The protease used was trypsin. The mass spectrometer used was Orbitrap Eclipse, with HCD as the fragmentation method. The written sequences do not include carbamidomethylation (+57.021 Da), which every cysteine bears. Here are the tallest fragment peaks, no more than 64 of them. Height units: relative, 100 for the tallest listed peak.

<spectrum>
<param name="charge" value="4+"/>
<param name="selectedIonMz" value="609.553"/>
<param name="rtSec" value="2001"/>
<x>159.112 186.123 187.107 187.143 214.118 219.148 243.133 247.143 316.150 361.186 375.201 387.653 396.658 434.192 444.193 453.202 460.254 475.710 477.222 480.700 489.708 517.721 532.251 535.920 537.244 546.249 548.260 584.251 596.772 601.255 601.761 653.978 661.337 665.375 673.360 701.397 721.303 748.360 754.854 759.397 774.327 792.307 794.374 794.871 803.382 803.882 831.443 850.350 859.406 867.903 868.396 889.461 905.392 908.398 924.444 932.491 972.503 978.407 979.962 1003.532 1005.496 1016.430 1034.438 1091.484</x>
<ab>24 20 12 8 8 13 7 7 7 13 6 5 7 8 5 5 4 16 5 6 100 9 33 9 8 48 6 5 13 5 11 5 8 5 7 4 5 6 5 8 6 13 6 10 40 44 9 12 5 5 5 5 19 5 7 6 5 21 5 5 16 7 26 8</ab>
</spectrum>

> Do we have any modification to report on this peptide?
No modification to report.

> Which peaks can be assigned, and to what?
159.112 → y3^2+
186.123 → a2
214.118 → b2
361.186 → b3
375.201 → int(FVQ)
460.254 → b4
535.920 → y14^3+
665.375 → y6
701.397 → b6
754.854 → y13^2+
794.374 → y14-H2O^2+
794.871 → y14-NH3^2+
803.382 → y14^2+
803.882 → y14^2+ iso1
867.903 → y15^2+
889.461 → y8
924.444 → y16^2+
979.962 → y17-NH3^2+

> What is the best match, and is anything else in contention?
NVFVQLEPTSYHMHSPNHGLK
P(correct): 0.99
Next best: none

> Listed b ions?
b2, b3, b4 and b6.

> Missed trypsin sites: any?
Missed sites: 0.

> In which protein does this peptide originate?
Serine/threonine-protein kinase VPS15 (VPS15, P22219), residues 989 to 1009.